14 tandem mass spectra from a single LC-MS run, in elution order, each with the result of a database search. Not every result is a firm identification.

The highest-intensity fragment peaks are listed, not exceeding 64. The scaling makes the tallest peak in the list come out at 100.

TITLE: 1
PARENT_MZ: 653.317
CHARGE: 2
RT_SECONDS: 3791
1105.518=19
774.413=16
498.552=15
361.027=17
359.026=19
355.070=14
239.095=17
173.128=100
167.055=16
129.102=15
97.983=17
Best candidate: SISDEVNEEKR, 60%
Fragment matches: a2 = 173.128; y6 = 774.413; y9 = 1105.518

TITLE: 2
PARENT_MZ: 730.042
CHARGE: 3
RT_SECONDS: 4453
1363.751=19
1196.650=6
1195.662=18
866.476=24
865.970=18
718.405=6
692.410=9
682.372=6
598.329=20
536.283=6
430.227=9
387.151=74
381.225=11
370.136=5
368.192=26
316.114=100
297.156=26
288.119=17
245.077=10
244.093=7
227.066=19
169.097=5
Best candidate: [Acetyl]-SDAAAPAQAPAPPTHAPLTPHK, 90%
Calculated monoisotopic mass: 2187.1073 Da
Source protein: Uncharacterized protein T19C3.3 (T19C3.3, Q10009)
Stretches of unproven order: S1-D2, P6-A9, P10-A11, P12-A16, P17-T19, P20-K22
Fragment matches: int. AP = 169.097; b2-H2O = 227.066; b2 = 245.077; a3 = 288.119; int. PAQ = 297.156; b3 = 316.114; int. APAQ = 368.192; y3 = 381.225; b4 = 387.151; int. PAQAPA = 536.283; y11++ = 598.329; y13++ = 682.372; y6 = 692.410; y17++ = 865.970; y17++ iso1 = 866.476; y11 = 1195.662; y13 = 1363.751

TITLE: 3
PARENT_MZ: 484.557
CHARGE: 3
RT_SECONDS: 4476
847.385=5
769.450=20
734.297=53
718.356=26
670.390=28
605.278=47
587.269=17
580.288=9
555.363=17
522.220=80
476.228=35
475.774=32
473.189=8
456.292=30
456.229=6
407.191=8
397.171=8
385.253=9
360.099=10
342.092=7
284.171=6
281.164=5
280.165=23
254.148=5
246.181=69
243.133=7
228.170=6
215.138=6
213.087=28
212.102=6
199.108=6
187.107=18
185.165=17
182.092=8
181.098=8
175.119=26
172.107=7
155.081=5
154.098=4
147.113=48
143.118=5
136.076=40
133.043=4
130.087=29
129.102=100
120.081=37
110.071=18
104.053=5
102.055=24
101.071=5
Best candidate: KYDDPDLEDDVK, 99%
Calculated monoisotopic mass: 1450.6464 Da
Source protein: Probable V-type proton ATPase subunit H 2 (vha-15, Q22494)
Stretches of unproven order: K1-D3, P5-D6
Fragment matches: imm(E) = 102.055; y1-H2O = 129.102; y1-NH3 = 130.087; imm(Y) = 136.076; y1 = 147.113; int. DP = 213.087; int. LE-CO = 215.138; y2-H2O = 228.170; int. LE = 243.133; y2 = 246.181; b3 = 407.191; int. DLED = 473.189; y4 = 476.228; b4 = 522.220; y5-H2O = 587.269; y5 = 605.278; y6 = 718.356; b6 = 734.297; b7 = 847.385

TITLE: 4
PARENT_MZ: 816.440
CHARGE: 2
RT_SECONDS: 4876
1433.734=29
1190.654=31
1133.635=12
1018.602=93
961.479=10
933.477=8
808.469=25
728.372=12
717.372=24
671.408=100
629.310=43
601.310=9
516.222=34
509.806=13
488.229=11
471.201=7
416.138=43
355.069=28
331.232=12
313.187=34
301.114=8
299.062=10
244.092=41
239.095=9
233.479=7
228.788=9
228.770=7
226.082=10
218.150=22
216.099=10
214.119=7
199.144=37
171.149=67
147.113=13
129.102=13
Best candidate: VVNEGDPIHPGSVLAK, 99%
Calculated monoisotopic mass: 1630.8679 Da
Source protein: Acetyl-CoA carboxylase (pod-2, H2L0M0)
Stretches of unproven order: P7-I8, P10-V13
Fragment matches: y1-H2O = 129.102; y1 = 147.113; a2 = 171.149; b2 = 199.144; int. VN = 214.119; int. NE-CO = 216.099; y2 = 218.150; int. NE-H2O = 226.082; int. NE = 244.092; int. NEG = 301.114; b3 = 313.187; y3 = 331.232; int. NEGD = 416.138; y10++ = 509.806; y7 = 671.408; y14++ = 717.372; y8 = 808.469; a9 = 933.477; b9 = 961.479; y10 = 1018.602; y11 = 1133.635; y12 = 1190.654; y14 = 1433.734

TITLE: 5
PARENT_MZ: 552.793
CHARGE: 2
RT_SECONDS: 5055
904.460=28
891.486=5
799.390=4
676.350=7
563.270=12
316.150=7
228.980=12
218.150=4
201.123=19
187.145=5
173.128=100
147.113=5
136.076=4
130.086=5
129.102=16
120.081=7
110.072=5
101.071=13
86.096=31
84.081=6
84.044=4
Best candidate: TVDLLSEEAK, 99%
Calculated monoisotopic mass: 1103.5710 Da
Source protein: Probable maleylacetoacetate isomerase (gst-42, Q18938)
Stretches of unproven order: T1-V2, S6-E8
Fragment matches: imm(E-H2O) = 84.044; imm(K-NH3) = 84.081; imm(L/I) = 86.096; y1-H2O = 129.102; y1-NH3 = 130.086; y1 = 147.113; a2 = 173.128; b2 = 201.123; y2 = 218.150; b3 = 316.150; y5 = 563.270; y6 = 676.350; y8 = 904.460

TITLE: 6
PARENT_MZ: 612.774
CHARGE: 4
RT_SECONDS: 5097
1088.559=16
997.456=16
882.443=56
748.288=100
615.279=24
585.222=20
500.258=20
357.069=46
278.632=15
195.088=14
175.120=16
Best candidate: SSAHSDYPISDQYDGPLDSTHR, 90%
Calculated monoisotopic mass: 2447.0626 Da
Source protein: 63 kDa sperm flagellar membrane protein (CELE_ZC247.1, G5EBP5)
Stretches of unproven order: S1-D6, P8-Y13, G15-L17, S19-H21
Fragment matches: y1 = 175.120; y4 = 500.258; b6 = 585.222; y5 = 615.279; b7 = 748.288; y8 = 882.443; y9 = 997.456

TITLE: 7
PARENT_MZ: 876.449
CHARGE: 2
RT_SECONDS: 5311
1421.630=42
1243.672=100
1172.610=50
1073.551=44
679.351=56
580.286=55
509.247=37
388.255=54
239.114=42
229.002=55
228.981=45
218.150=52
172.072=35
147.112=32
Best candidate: NGVTHAVVDNDLEGIAK, 90%
Calculated monoisotopic mass: 1750.8850 Da
Source protein: Acetyl-CoA carboxylase (pod-2, H2L0M0)
Stretches of unproven order: N1-G2, V3-H5, V8-E13, G14-I15
Fragment matches: y1 = 147.112; b2 = 172.072; y2 = 218.150; int. TH = 239.114; y4 = 388.255; b5 = 509.247; b6 = 580.286; b7 = 679.351; y10 = 1073.551; y11 = 1172.610; y12 = 1243.672

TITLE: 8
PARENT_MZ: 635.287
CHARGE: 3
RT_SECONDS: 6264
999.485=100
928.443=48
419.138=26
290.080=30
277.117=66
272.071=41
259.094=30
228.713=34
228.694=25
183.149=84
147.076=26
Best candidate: EC[Carbamidomethyl]FEEPIASELEHASR, 60%
Fragment matches: int. EE = 259.094; b2-H2O = 272.071; int. FE = 277.117; b2 = 290.080; b3-H2O = 419.138; y8 = 928.443; y9 = 999.485

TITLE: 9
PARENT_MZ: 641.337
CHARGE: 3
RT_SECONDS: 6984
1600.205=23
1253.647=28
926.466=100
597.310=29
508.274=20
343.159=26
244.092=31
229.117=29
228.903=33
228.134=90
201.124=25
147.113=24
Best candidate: GGIVNEVDLVESLNAGHAK, 90%
Calculated monoisotopic mass: 1920.9905 Da
Source protein: D-3-phosphoglycerate dehydrogenase (phdh-1, O17626)
Stretches of unproven order: G1-I3, V4-V7, D8-V10, E11-L13, N14-A18
Fragment matches: y1 = 147.113; y2-NH3 = 201.124; b3 = 228.134; int. EV = 229.117; int. NE = 244.092; int. VNE = 343.159; y6 = 597.310; y9 = 926.466; y12 = 1253.647

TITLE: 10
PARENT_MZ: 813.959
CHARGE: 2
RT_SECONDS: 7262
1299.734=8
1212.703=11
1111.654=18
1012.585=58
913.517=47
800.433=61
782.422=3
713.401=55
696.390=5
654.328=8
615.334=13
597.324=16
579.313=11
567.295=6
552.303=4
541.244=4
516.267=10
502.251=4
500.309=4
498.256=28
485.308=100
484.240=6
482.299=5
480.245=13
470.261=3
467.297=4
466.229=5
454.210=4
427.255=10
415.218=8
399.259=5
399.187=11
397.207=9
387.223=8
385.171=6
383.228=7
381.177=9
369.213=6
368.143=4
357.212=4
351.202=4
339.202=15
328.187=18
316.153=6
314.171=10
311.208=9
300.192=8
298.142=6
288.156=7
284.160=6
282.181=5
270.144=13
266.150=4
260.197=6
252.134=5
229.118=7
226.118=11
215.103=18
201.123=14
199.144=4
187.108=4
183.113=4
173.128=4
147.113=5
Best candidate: VDLSTVVLSPMPGAIK, 99%
Calculated monoisotopic mass: 1625.9062 Da
Source protein: Propionyl-CoA carboxylase alpha chain, mitochondrial (pcca-1, Q19842)
Stretches of unproven order: V1-D2, P10-M11, P12-A14
Fragment matches: y1 = 147.113; int. LS-CO = 173.128; int. LS-H2O = 183.113; a2 = 187.108; int. VV = 199.144; int. LS = 201.123; b2 = 215.103; int. PGA = 226.118; int. DL = 229.118; y2 = 260.197; int. STV-H2O = 270.144; int. STV = 288.156; int. DLS-H2O = 298.142; a3 = 300.192; int. DLS = 316.153; b3 = 328.187; int. PGAI = 339.202; a4 = 387.223; b4-H2O = 397.207; int. VVLS = 399.259; b4 = 415.218; int. PMPGA = 454.210; y5 = 485.308; b5-H2O = 498.256; b5 = 516.267; int. PMPGAI = 567.295; b6-H2O = 597.324; b6 = 615.334; b7-H2O = 696.390; y7 = 713.401; y8-H2O = 782.422; y8 = 800.433; y9 = 913.517; y10 = 1012.585; y11 = 1111.654; y12 = 1212.703; y13 = 1299.734

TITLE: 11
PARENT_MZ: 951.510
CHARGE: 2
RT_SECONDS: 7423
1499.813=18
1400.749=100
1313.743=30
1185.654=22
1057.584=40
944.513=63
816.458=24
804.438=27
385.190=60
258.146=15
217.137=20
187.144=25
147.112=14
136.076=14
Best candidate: MLSAVSQQIQTIQEAVR, 90%
Calculated monoisotopic mass: 1901.0040 Da
Source protein: Dynein heavy chain, cytoplasmic (dhc-1, Q19020)
Stretches of unproven order: M1-A4, S6-Q7, T11-R17
Fragment matches: a2 = 217.137; int. SAV = 258.146; b4-H2O = 385.190; y7 = 816.458; y8 = 944.513; y9 = 1057.584; y10 = 1185.654; y12 = 1400.749; y13 = 1499.813

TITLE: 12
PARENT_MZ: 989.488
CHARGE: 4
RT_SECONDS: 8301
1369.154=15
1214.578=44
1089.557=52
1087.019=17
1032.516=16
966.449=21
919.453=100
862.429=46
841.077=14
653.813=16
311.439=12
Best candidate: SGNADVYKHEIPGGQYTNLQFQAFSLGLGPQFDEVK, 60%
Fragment matches: y7 = 862.429; y8 = 919.453; b18++ = 966.449; b20++ = 1087.019; y10 = 1089.557; b11 = 1214.578

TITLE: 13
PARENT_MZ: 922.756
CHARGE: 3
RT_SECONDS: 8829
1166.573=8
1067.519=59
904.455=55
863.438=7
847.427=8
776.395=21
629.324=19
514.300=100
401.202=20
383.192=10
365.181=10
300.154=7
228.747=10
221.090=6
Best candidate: EGLTPFFAC[Carbamidomethyl]C[Carbamidomethyl]TAGSTVYGAFDPLER, 90%
Calculated monoisotopic mass: 2765.2465 Da
Source protein: Glutamate decarboxylase 1 (unc-25, G5EDB7)
Stretches of unproven order: E1-L3, P5-A8, C9-T15, P22-R25
Fragment matches: int. YG = 221.090; b3 = 300.154; b4-H2O = 383.192; b4 = 401.202; y4 = 514.300; y5 = 629.324; y6 = 776.395; y7 = 847.427; b8 = 863.438; y8 = 904.455; y9 = 1067.519; y10 = 1166.573

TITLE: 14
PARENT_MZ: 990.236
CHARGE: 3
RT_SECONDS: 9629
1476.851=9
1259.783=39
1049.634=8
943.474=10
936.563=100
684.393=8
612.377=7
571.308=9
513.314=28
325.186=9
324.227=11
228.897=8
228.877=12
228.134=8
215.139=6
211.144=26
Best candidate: TLDQIIMQPLINISEPLLPVQVPLAGR, 90%
Calculated monoisotopic mass: 2967.6831 Da
Source protein: Dynactin subunit 4 (dnc-4, Q18194)
Stretches of unproven order: T1-L2, D3-I5, M7-E15, P16-L18, P19-Q21, P23-R27
Fragment matches: int. PL = 211.144; b2 = 215.139; int. IN = 228.134; int. PLI = 324.227; int. PVQ = 325.186; y5 = 513.314; b5 = 571.308; y6 = 612.377; b6 = 684.393; y9 = 936.563; y12 = 1259.783

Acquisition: Sample: Caenorhabditis elegans. Recorded for this sample: material: whole animals, neuronal proteins labelled by TurboID; genotype: pkc-1(nj3) loss of function; pan-neuronal TurboID; time: young adult; extract: streptavidin-enriched proteins, total peptides. Digestion: trypsin. MS/MS on Q Exactive HF, fragmentation by HCD.